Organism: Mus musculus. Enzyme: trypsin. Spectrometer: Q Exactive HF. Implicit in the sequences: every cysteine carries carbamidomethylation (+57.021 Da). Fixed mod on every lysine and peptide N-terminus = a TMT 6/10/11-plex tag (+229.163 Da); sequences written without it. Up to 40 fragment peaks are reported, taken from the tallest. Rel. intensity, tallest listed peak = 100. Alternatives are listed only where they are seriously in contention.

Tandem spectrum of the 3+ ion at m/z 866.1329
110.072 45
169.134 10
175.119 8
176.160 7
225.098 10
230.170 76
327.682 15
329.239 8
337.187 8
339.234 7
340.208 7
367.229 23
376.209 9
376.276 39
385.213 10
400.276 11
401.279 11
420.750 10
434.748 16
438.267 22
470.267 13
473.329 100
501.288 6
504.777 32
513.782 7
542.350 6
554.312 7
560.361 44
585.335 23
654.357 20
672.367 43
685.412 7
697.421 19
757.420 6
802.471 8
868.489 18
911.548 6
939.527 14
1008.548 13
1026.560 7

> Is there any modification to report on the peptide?
Negative.

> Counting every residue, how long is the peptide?
The peptide is 21 residues long.

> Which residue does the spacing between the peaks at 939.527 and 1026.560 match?
Measured gap 87.033 versus residue mass 87.032: a match to serine (S).

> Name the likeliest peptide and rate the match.
HAFSPVASVESASGETLHSPK, 99%

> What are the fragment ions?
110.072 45 immonium H
169.134 10 unknown
175.119 8 unknown
176.160 7 unknown
225.098 10 internal-HS
230.170 76 cleaved tag
327.682 15 b4-H2O^2
329.239 8 unknown
337.187 8 unknown
339.234 7 a1
340.208 7 y4-H2O^2
367.229 23 b1
376.209 9 b5-H2O^2
376.276 39 y1
385.213 10 b5^2
400.276 11 unknown
401.279 11 unknown
420.750 10 unknown
434.748 16 b6^2
438.267 22 b2
470.267 13 b7^2
473.329 100 y2
501.288 6 unknown
504.777 32 b8-H2O^2
513.782 7 b8^2
542.350 6 y3-H2O
554.312 7 b9-H2O^2
560.361 44 y3
585.335 23 b3
654.357 20 b4-H2O
672.367 43 b4
685.412 7 unknown
697.421 19 y4
757.420 6 unknown
802.471 8 unknown
868.489 18 b6
911.548 6 y6
939.527 14 b7
1008.548 13 b8-H2O
1026.560 7 b8

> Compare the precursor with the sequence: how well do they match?
Calc. m/z 866.1306, error +2.7 ppm.